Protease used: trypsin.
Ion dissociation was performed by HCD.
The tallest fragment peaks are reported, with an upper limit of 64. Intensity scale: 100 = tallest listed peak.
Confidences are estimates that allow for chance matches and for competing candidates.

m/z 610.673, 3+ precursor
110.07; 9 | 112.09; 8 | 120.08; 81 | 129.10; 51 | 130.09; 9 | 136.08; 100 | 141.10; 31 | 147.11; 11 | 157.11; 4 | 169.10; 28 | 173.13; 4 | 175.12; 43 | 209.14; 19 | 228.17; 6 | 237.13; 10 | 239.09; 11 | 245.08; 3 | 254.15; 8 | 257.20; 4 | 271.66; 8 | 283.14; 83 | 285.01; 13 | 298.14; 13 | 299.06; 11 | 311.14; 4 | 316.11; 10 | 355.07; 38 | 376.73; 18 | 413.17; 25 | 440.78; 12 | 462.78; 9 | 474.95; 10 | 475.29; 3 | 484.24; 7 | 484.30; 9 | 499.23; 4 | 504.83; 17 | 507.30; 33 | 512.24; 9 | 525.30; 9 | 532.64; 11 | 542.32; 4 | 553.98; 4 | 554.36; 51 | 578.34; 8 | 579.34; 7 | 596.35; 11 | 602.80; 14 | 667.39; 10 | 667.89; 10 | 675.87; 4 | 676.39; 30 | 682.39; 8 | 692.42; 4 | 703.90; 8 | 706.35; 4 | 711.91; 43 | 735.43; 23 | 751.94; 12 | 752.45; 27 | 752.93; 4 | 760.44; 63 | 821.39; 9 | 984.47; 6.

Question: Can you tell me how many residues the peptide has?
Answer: Peptide length = 15 residues.

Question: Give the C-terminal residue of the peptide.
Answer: It is arginine (R).

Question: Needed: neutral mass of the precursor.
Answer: 1828.997 Da; that is (m/z − 1.00728) times 3.

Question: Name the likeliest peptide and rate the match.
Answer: FYPAEDVKKPLPNRR, confident

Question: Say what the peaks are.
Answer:
175.12	y_1 +R
542.32	y_4 +PNR
271.66	y_4++
752.45	y_6 +PL
376.73	y_6++
440.78	y_7++ +K
504.83	y_8++ +K
554.36	y_9++ +V
676.39	y_11++ +ED
711.91	y_12++ +A
474.95	y_12+++
760.44	y_13++ +P
507.30	y_13+++
311.14	b_2 +FY
157.11	y_1-H2O
735.43	y_6-NH3
667.39	y_11-H2O++
283.14	a_2
141.10	int(PA-CO)
169.10	int(PA)
228.17	int(VK)
245.08	int(ED)
257.20	int(KK)
298.14	int(PAE)
316.11	int(AED)
413.17	int(PAED)
512.24	int(PAEDV)
578.34	int(PLPNR)
112.09	Imm-R-NH3
120.08	Imm-F
136.08	Imm-Y
667.89	y_11-H2O++ isotope